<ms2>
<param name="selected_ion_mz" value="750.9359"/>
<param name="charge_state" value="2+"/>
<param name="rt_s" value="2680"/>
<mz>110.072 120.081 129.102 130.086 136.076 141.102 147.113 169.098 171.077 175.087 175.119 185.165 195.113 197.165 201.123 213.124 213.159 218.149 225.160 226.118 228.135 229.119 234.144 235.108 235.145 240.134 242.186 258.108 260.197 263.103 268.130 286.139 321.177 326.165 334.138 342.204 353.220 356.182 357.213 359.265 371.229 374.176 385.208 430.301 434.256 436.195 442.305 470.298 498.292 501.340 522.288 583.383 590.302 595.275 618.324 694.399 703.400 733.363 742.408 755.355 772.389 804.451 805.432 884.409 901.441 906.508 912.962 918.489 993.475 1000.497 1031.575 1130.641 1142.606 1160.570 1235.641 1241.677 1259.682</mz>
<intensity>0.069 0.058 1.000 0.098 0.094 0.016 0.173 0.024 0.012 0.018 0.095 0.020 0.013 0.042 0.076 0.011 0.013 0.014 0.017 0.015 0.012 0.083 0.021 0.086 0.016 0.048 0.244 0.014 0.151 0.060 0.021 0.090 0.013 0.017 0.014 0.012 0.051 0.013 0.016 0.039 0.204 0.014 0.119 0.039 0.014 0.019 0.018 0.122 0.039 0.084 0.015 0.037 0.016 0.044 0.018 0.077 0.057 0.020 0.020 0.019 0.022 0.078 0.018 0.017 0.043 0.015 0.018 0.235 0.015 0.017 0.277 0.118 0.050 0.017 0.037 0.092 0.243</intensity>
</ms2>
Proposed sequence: LKEVLNTSDAAVLK - 99%
Modifications: none
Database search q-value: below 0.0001
Protein: Chaperone protein DnaK (dnaK, P95334)
Protein positions: 571-584
Stretches of unproven order: S8-D9
Annotated peaks:
- 129.102: y1-H2O+
- 130.086: y1-NH3+
- 147.113: y1+
- 185.165: internal VL-CO
- 201.123: internal EV-CO
- 213.159: internal VL
- 225.160: b2-NH3+
- 228.135: internal LN
- 229.119: internal EV
- 242.186: b2+
- 258.108: internal DAA
- 260.197: y2+
- 342.204: internal EVL
- 353.220: b3-H2O+
- 357.213: internal KEV
- 359.265: y3+
- 371.229: b3+
- 430.301: y4+
- 442.305: a4+
- 470.298: b4+
- 501.340: y5+
- 583.383: b5+
- 694.399: y13++
- 703.400: y7+
- 804.451: y8+
- 918.489: y9+
- 1031.575: y10+
- 1130.641: y11+
- 1142.606: b11+
- 1241.677: b12+
- 1259.682: y12+

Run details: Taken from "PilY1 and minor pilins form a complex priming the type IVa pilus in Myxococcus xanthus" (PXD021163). The sample was obtained from Myxococcus xanthus DK 1622. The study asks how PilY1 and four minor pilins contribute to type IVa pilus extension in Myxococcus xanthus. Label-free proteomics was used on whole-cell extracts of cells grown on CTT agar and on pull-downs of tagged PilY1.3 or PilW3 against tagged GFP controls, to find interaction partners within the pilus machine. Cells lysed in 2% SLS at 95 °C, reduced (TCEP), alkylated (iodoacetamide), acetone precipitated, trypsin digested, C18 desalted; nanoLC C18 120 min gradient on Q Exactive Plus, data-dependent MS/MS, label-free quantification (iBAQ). The sample: strain: DK1622 derivative. The peptides result from digestion with trypsin.